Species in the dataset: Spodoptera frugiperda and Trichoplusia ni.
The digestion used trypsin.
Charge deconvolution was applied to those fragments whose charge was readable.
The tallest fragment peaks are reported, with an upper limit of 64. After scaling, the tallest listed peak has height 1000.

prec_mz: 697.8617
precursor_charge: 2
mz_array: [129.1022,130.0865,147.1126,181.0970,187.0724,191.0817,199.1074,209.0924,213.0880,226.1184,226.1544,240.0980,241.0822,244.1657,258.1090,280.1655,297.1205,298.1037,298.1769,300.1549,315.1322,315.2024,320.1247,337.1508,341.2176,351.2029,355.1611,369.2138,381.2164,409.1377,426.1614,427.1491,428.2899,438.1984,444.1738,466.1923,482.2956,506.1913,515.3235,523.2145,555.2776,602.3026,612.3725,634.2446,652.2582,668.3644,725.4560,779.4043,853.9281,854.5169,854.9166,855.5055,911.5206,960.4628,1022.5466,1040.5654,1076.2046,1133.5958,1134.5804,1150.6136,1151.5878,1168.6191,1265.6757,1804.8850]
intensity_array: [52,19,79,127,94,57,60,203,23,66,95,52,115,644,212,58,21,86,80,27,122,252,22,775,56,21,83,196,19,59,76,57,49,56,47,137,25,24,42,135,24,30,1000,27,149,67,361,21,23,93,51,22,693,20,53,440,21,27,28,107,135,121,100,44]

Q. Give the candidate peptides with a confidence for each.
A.
- EPQEGELPSLAPK | secure

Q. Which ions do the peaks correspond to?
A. 129.1022 (y1-H2O), 130.0865 (y1-NH3), 147.1126 (y1), 187.0724 (internal EG), 199.1074 (a2), 209.0924 (b2-H2O), 226.1184 (internal PQ), 226.1544 (y2-H2O), 240.0980 (internal QE-H2O), 244.1657 (y2), 258.1090 (internal QE), 297.1205 (internal QEG-H2O), 298.1769 (y3-NH3), 300.1549 (internal GEL), 315.1322 (internal QEG), 315.2024 (y3), 337.1508 (b3-H2O), 355.1611 (b3), 369.2138 (internal PSLA), 428.2899 (y4), 444.1738 (internal QEGE), 466.1923 (b4-H2O), 515.3235 (y5), 523.2145 (b5-H2O), 612.3725 (y6), 652.2582 (b6-H2O), 725.4560 (y7), 911.5206 (y9), 1022.5466 (y10-H2O), 1040.5654 (y10), 1150.6136 (y11-H2O), 1151.5878 (y11-NH3), 1168.6191 (y11), 1265.6757 (y12)